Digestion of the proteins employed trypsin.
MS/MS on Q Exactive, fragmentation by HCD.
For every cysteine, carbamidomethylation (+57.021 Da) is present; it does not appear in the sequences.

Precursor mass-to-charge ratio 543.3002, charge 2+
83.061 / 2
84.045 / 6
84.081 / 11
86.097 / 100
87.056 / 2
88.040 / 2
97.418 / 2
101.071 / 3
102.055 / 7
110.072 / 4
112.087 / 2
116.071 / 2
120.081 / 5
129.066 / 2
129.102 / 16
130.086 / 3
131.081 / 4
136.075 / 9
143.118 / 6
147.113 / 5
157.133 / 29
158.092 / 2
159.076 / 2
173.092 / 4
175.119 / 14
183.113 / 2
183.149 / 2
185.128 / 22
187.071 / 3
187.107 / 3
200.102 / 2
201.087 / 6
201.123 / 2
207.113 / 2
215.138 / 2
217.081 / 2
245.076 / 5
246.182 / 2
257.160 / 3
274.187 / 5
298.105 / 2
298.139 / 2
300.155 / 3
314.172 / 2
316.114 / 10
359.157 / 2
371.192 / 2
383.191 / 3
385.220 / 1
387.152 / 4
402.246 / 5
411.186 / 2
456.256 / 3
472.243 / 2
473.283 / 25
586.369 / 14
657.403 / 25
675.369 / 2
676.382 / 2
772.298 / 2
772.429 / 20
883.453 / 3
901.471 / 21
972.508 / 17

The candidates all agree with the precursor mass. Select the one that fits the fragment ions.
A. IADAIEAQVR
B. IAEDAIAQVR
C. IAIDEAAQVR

(B)
Matched b and y ions by option: 9 for A, 11 for B and 7 for C.

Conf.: 0.99
Assigned peaks:
m/z 84.05: imm(E-18)
m/z 86.10: imm(L/I)
m/z 88.04: imm(D)
m/z 101.07: imm(Q)
m/z 102.06: imm(E)
m/z 112.09: imm(R-17)
m/z 157.13: a2
m/z 158.09: y1-17
m/z 159.08: internal DA-28
m/z 173.09: internal AE-28
m/z 175.12: y1
m/z 185.13: b2
m/z 187.07: internal DA
m/z 200.10: internal AQ
m/z 201.09: internal AE
m/z 217.08: internal ED-28
m/z 245.08: internal ED
m/z 257.16: y2-17
m/z 274.19: y2
m/z 298.11: internal AED-18
m/z 300.16: internal DAI
m/z 314.17: b3
m/z 316.11: internal AED
m/z 371.19: internal DAIA
m/z 385.22: y3-17
m/z 387.15: internal AEDA
m/z 402.25: y3
m/z 411.19: b4-18
m/z 456.26: y4-17
m/z 473.28: y4
m/z 586.37: y5
m/z 657.40: y6
m/z 772.43: y7
m/z 901.47: y8
m/z 972.51: y9